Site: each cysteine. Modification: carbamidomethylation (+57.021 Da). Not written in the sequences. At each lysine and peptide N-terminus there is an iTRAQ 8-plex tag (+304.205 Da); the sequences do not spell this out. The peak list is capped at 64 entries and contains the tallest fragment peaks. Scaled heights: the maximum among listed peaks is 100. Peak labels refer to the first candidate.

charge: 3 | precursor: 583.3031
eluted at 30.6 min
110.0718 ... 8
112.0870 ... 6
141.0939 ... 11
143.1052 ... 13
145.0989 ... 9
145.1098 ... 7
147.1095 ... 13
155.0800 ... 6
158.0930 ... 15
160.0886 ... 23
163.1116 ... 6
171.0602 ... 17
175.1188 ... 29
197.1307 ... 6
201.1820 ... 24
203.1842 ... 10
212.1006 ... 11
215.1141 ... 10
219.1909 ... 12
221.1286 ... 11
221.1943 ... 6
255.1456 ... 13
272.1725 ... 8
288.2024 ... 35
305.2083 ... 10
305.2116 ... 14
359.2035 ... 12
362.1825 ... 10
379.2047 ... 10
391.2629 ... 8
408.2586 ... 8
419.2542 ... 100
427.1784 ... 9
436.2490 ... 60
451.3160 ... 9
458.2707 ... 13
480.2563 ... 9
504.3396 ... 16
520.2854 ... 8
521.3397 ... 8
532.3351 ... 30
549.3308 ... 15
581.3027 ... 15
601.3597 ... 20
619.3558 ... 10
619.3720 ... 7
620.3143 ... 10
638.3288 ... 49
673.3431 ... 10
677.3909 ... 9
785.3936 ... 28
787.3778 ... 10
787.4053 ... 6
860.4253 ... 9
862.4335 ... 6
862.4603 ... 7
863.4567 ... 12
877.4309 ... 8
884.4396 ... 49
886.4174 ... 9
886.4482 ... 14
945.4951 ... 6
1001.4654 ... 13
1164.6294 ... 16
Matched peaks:
mz,ion
419.25,b(1)
638.33,y(6)
532.34,b(2)
175.12,y(1)
785.39,y(7)
601.36,b(3)-H2O
504.34,a(2)
158.09,y(1)-NH3
581.30,y(5)
305.21,tag ion
886.45,y(8)
1001.47,y(9)
362.18,y(3)-NH3
215.11,y(2)-NH3
379.20,y(3)
620.31,y(6)-H2O
480.26,y(4)
391.26,a(1)
862.46,b(5)
619.37,b(3)
945.50,b(6)-H2O
112.09,imm R-NH3
Putative peptide: NISQDTFGTTFGR - 0.99
Modified residues: only the fixed ones
Calculated monoisotopic mass: 1746.8844 Da
Error: +1.8 ppm
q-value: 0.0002
From protein: Ribosome production factor 2 homolog (Rpf2, Q9JJ80)
Taxon: Mus musculus
Observed mass: 1746.887 Da
Residues the ladder does not order: F11-G12

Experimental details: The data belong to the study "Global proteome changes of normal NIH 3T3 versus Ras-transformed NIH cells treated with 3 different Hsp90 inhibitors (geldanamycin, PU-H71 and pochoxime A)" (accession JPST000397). Taxon: Mus musculus. Sample conditions: material: cultured fibroblast cells; time: 24 h treatment; medium: DMEM with 10% fetal bovine serum; mixed in run: normal NIH-3T3 and Ras-transformed NIH-3T3 cells treated with vehicle (DMSO), geldanamycin, PU-H71 or pochoxime A. Protease for the digest: trypsin. Analysis was carried out on TripleTOF 5600.